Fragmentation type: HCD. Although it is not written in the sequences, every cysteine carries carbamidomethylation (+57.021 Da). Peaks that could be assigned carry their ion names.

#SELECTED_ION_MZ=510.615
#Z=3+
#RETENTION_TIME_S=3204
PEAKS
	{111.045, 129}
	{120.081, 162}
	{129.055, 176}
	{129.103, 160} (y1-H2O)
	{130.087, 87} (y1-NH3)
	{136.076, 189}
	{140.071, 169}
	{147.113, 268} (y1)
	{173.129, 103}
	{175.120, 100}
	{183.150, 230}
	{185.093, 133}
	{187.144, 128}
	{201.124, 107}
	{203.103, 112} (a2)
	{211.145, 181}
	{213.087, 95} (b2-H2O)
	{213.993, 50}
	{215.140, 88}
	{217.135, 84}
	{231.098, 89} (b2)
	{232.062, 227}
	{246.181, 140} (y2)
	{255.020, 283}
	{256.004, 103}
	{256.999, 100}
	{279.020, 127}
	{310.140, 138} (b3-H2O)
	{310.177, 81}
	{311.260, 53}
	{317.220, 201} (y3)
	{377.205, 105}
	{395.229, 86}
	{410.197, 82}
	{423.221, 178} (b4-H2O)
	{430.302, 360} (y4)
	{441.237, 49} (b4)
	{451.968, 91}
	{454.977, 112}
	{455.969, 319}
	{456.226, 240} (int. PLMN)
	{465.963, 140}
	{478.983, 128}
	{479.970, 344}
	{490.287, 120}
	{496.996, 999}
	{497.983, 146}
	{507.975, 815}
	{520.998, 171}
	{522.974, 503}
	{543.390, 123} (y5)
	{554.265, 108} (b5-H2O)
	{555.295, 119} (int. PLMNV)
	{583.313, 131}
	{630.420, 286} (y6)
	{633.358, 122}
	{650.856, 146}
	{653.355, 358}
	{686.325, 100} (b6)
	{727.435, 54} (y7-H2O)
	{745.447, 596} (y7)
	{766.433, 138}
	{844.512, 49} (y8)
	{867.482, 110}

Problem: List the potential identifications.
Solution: ETPLMNVDSILAVK
Conf.: 99%

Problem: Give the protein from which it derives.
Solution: Interferon alpha-21 (IFNA21, P01568), residues 131 to 144.

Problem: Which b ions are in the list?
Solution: b2, b4 and b6.

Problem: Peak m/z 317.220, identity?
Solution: Ion: y3. m/z: 317.220. Corresponds to the last 3 residues (AVK), charge 1+.